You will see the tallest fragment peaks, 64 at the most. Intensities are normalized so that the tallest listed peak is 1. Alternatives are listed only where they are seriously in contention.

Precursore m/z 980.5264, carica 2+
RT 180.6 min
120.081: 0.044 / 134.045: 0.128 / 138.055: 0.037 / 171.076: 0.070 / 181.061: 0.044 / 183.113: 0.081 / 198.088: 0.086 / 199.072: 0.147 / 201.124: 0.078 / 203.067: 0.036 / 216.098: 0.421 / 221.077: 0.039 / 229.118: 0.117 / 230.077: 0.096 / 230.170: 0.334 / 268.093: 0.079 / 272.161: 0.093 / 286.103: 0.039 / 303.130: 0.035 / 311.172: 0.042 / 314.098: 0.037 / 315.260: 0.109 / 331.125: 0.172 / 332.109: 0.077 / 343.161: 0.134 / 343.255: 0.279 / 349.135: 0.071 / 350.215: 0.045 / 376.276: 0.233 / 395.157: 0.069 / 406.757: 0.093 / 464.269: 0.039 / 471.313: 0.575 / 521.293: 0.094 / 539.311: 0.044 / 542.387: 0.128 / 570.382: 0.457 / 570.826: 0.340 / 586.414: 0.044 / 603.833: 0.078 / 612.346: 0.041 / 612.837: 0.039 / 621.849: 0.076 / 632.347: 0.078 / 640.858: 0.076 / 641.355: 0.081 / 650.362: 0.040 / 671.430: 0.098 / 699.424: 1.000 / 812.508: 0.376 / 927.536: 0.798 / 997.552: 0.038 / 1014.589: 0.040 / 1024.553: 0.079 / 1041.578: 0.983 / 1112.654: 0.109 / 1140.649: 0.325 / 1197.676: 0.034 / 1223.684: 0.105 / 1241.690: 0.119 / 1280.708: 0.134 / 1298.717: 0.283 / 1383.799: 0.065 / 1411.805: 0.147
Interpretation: [+229.1629]-LQVELDNVTGLLSQSD [secure, 99%]
PTMs: a TMT 6/10/11-plex tag on the N-terminus
Calculated monoisotopic mass: 1959.0363 Da
Share of listed intensity explained: 79%
Bond coverage: 14 of 15
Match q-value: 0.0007
From protein: Myosin-9 (MYH9, P35579)
Organism: Homo sapiens
Termini: one end was not made by the enzyme
Residues the ladder does not order: L12-S13
Labelled peaks:
m/z 699.424: b4
m/z 1041.578: b7
m/z 927.536: b6
m/z 471.313: b2
m/z 570.382: b3
m/z 216.098: internal SQ
m/z 812.508: b5
m/z 230.170: tag ion
m/z 1140.649: b8
m/z 1298.717: b10
m/z 343.255: b1
m/z 331.125: y3-H2O
m/z 1411.805: b11
m/z 343.161: internal LDN
m/z 1280.708: b10-H2O
m/z 542.387: a3
m/z 134.045: y1
m/z 1241.690: b9
m/z 229.118: internal VE
m/z 1112.654: a8
m/z 315.260: a1
m/z 1223.684: b9-H2O
m/z 671.430: a4
m/z 230.077: internal DN
m/z 272.161: internal TGL
m/z 198.088: internal SQ-H2O
m/z 183.113: internal VT-H2O
m/z 1024.553: b7-NH3
m/z 201.124: internal VT
m/z 332.109: y3-NH3
m/z 349.135: y3
m/z 1383.799: a11
m/z 221.077: y2
m/z 203.067: y2-H2O
m/z 303.130: internal SQS

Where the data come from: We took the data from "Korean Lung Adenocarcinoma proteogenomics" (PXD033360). The sample material stems from Homo sapiens. Sample conditions: material: lung tissue; clinical group: never-smoker lung adenocarcinoma without EGFR or ALK alteration; extract: tryptic peptides, high-pH reversed-phase fraction, global proteome; fraction: 17. Proteins were cut into peptides with trypsin. For these measurements the instrument was Q Exactive and fragmentation was done by HCD.